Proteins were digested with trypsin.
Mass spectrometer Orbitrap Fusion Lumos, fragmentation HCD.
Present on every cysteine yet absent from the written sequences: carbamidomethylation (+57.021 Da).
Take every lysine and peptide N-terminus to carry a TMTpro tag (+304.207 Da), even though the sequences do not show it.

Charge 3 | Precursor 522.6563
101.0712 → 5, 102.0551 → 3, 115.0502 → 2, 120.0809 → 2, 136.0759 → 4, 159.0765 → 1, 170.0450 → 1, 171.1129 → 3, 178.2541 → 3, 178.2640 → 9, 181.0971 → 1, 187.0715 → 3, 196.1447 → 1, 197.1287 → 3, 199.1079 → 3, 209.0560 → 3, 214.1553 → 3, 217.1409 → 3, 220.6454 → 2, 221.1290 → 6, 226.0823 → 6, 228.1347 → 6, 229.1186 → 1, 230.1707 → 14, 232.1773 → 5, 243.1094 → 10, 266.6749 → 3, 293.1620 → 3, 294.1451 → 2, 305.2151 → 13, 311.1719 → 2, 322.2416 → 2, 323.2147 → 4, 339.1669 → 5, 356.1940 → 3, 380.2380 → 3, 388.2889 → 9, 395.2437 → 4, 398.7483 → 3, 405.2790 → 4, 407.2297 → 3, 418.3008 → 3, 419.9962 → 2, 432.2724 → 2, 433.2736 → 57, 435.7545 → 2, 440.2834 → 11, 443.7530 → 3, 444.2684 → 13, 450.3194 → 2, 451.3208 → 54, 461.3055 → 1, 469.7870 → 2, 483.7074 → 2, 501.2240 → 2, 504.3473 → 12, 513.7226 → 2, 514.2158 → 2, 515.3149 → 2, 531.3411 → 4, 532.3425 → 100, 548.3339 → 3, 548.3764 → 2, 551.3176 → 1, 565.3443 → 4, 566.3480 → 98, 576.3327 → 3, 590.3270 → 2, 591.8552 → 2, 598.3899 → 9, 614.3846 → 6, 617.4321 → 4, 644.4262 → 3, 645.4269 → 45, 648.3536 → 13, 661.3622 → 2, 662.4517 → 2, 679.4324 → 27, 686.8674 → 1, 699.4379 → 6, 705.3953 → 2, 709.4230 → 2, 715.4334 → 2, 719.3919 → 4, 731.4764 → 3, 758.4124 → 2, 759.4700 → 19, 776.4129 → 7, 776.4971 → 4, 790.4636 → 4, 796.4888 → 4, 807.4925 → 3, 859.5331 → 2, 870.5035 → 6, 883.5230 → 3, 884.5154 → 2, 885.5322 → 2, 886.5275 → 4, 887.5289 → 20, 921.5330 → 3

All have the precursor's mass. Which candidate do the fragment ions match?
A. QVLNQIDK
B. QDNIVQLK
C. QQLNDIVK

Answer: A

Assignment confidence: confident, 99%
Labelled peaks:
b2: 532.34
y2: 566.35
b1: 433.27
y1: 451.32
b3: 645.43
y3: 679.43
b5: 887.53
b4: 759.47
cleaved tag: 305.22
a2: 504.35
NQ internal: 243.11
b5-NH3: 870.50
LN internal: 228.13
imm(Q): 101.07
y4-H2O^2: 395.24
y4-NH3: 790.46
a3: 617.43
a1: 405.28
y2-H2O: 548.33
y5: 921.53
a4: 731.48
LNQ internal: 356.19
y4: 807.49
a5: 859.53
b2-NH3: 515.31
ID internal: 229.12